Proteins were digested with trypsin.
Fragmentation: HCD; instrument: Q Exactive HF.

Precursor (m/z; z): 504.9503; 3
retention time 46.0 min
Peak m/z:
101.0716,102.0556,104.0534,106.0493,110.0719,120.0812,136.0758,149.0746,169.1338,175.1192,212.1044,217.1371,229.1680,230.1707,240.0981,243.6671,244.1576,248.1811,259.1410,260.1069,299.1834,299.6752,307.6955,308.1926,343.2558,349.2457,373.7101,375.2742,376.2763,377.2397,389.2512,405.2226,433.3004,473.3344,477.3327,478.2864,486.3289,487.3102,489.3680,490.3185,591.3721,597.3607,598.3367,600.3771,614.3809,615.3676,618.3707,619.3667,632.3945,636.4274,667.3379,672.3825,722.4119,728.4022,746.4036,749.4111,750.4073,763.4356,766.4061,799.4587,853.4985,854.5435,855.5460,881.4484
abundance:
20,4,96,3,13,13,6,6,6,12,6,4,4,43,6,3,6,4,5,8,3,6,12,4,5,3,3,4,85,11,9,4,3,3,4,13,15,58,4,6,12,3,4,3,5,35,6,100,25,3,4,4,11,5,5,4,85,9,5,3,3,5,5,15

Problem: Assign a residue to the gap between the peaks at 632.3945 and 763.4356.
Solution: That is a gap of 131.0411, so it matches methionine (M) (residue mass 131.0405).

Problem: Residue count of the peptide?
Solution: The peptide is 8 residues long.

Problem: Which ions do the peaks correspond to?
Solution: 376.2763 y1, 632.3945 y3, 763.4356 y4, 377.2397 b1, 619.3667 b3, 750.4073 b4, 881.4484 b5, 487.3102 y2-NH3, 244.1576 y2-NH3²⁺, 614.3809 y3-H2O, 615.3676 y3-NH3, 746.4036 y4-NH3, 373.7101 y4-NH3²⁺, 349.2457 a1, 478.2864 a2, 591.3721 a3, 722.4119 a4, 260.1069 internal MQ, 101.0716 imm Q, 102.0556 imm E, 104.0534 imm M, 120.0812 imm F, 230.1707 tag ion

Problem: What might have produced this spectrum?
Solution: (tmt)-FELMMQQK(tmt)
Estimated confidence: 95%
Alternatives: -

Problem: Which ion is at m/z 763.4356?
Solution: m/z 763.4356 = y4; the last 4 residues (MQQK), charge 1+.

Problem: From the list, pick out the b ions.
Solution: b1, b3, b4 and b5.

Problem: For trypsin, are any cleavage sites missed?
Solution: Count: 0.

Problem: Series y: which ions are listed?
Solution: y1, y3 and y4.